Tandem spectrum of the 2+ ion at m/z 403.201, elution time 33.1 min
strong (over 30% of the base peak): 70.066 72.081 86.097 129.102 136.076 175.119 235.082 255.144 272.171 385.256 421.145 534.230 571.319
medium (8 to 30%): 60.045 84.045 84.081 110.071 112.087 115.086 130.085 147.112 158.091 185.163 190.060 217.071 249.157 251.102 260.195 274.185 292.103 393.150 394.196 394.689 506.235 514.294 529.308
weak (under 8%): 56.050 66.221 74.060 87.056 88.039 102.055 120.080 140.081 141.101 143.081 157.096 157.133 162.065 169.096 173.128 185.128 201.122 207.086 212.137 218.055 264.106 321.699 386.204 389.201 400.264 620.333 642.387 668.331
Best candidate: HN(-nh3)GELPR
Estimated confidence: moderate
Lower-ranked matches: none
Measured neutral mass: 804.387 Da
Peak annotations:
b2: 235.082
immonium L/I: 86.097
immonium P: 70.066
b4: 421.145
y5: 571.319
y1: 175.119
y2-NH3: 255.144
y2: 272.171
y3: 385.256
b5: 534.230
immonium H: 110.071
prec-H2O^2: 394.196
b3: 292.103
a5: 506.235
a4: 393.150
immonium E-H2O: 84.045
immonium R-NH3: 112.087
y1-NH3: 158.091
y4: 514.294
b2-H2O: 217.071
prec-NH3^2: 394.689
a2: 207.086
immonium E: 102.055
b2-NH3: 218.055
y6: 668.331
a3: 264.106

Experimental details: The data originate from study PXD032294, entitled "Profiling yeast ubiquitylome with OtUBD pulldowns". Species sampled: Saccharomyces cerevisiae. Conditions of this sample: material: whole cell lysate, affinity pulldown eluate; medium: YPD; time: mid-exponential phase. Enzyme used for proteolysis: trypsin. Instrument = Q Exactive.